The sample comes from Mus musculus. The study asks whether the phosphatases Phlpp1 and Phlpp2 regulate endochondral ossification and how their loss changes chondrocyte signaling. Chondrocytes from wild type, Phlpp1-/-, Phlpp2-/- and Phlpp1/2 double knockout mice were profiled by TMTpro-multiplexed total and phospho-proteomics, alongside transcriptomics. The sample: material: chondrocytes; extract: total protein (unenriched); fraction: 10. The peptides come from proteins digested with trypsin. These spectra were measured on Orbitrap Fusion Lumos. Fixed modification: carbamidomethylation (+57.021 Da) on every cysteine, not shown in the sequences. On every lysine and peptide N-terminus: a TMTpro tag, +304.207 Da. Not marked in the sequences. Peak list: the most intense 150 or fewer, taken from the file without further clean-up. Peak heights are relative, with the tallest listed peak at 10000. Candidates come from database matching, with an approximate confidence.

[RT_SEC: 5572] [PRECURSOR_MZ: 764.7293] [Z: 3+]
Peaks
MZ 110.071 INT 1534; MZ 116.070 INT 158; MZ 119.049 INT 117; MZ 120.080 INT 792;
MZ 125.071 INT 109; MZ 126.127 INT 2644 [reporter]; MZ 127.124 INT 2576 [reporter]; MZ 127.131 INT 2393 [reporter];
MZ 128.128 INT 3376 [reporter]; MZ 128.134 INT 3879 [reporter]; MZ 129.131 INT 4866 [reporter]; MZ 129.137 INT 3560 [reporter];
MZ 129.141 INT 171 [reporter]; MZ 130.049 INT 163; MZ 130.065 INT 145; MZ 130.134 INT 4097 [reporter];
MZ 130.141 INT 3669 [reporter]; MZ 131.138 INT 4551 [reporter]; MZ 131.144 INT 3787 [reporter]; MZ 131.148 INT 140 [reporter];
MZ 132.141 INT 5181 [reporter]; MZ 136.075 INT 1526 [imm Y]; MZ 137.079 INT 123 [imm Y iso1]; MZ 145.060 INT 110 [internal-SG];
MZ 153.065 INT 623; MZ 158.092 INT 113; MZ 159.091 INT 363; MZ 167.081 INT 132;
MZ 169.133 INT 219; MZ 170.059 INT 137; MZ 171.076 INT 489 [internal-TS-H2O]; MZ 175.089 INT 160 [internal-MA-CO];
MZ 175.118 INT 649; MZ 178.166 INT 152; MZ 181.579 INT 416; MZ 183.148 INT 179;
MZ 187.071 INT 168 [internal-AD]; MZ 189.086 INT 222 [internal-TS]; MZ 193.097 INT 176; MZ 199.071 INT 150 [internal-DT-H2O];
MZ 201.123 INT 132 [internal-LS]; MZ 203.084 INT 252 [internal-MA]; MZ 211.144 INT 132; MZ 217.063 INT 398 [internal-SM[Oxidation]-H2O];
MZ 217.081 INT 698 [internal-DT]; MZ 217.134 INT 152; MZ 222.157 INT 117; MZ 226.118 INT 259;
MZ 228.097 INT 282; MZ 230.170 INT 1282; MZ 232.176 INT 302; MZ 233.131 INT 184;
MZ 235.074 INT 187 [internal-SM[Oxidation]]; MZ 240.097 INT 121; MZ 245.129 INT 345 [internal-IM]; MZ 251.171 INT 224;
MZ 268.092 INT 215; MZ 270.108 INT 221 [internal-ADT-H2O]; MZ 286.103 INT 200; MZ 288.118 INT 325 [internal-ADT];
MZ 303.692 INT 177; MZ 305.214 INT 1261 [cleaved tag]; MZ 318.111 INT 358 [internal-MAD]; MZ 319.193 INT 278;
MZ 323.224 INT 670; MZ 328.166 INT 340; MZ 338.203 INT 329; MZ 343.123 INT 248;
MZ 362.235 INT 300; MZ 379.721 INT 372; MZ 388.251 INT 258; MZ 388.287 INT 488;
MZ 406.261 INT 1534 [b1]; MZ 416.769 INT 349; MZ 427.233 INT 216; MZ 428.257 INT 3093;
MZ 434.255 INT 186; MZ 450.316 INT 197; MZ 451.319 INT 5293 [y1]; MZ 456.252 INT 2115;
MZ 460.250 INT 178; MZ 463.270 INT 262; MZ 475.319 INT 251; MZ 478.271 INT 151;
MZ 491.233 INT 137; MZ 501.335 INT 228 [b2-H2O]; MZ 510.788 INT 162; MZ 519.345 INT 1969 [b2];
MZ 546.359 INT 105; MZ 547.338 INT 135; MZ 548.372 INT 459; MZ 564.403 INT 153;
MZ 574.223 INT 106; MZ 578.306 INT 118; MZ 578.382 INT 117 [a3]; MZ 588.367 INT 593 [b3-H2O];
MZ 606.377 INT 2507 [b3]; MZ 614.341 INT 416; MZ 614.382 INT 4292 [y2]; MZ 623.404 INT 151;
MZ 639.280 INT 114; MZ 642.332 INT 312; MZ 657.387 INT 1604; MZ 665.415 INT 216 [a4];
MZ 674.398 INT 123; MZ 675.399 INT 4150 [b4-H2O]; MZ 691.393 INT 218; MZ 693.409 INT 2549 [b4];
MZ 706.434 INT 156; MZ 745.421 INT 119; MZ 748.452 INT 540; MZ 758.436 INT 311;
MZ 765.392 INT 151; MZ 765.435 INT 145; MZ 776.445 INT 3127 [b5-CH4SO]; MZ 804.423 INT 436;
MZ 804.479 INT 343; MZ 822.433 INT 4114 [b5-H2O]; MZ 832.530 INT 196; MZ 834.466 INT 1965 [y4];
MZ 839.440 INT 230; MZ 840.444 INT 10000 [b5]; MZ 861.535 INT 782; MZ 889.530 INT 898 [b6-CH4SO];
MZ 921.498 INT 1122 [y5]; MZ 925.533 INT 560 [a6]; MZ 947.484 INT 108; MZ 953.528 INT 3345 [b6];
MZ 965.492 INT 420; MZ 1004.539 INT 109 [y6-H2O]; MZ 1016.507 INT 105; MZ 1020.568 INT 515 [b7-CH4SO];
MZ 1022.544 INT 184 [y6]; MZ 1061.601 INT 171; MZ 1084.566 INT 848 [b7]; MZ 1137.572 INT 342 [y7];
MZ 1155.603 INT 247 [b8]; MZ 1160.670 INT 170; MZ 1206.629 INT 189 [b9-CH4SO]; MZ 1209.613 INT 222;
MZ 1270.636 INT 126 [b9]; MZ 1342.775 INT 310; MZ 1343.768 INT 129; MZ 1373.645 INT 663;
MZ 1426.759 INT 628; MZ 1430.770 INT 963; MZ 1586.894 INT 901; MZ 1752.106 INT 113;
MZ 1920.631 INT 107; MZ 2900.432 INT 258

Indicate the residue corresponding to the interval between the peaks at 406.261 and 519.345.
Delta = 113.084; match: leucine or isoleucine (L/I) (residue mass 113.084).

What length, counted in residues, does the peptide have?
The peptide has 15 residues.

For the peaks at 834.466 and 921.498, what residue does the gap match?
Gap 87.032: serine (S), residue mass 87.032.

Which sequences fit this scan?
TLSSM[Oxidation]IMADTSGYYK, 99%

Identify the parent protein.
Annexin A8 (Anxa8, O35640), residues 302 to 316.

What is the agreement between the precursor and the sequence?
By calculation the m/z is 764.7298, which means an error of -0.6 ppm.

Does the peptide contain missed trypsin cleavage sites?
It has none.

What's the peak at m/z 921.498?
m/z 921.498 is y5: the last 5 residues (SGYYK), charge 1+.